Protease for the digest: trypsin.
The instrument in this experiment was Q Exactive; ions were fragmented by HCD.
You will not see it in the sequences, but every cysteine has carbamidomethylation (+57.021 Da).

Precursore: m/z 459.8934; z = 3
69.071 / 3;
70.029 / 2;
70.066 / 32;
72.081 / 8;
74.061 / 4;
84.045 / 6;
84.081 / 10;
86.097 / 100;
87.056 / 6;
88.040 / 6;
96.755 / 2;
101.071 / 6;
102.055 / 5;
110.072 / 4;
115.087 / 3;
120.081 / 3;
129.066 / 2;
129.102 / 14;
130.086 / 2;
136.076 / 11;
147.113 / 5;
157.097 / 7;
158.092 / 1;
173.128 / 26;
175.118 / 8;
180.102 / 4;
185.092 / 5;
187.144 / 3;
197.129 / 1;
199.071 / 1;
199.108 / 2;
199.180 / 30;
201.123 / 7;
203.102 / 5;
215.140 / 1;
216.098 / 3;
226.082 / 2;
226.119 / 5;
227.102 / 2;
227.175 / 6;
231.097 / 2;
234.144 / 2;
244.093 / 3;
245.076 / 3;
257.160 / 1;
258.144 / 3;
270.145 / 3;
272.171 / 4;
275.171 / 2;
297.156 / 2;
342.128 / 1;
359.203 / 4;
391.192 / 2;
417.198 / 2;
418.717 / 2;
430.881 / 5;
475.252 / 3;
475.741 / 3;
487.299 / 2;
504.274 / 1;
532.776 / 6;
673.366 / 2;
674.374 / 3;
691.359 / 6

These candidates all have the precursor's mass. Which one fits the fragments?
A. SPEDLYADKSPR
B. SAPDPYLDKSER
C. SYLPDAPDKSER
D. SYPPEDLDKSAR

SPEDLYADKSPR, choice A.

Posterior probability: 99%
What each peak is: y1 175.118 | y2 272.171 | y3 359.203 | y4 487.299 | y6 673.366 | y7 2+ 418.717 | y8 2+ 475.252 | y9 2+ 532.776 | y11 3+ 430.881 | b2 185.092 | y1-NH3 158.092 | a2 157.097 | internal PE-CO 199.108 | internal PE 227.102 | internal ED 245.076 | internal PED 342.128 | immonium P 70.066 | immonium E-H2O 84.045 | immonium K-NH3 84.081 | immonium L/I 86.097 | immonium D 88.040 | immonium E 102.055 | immonium Y 136.076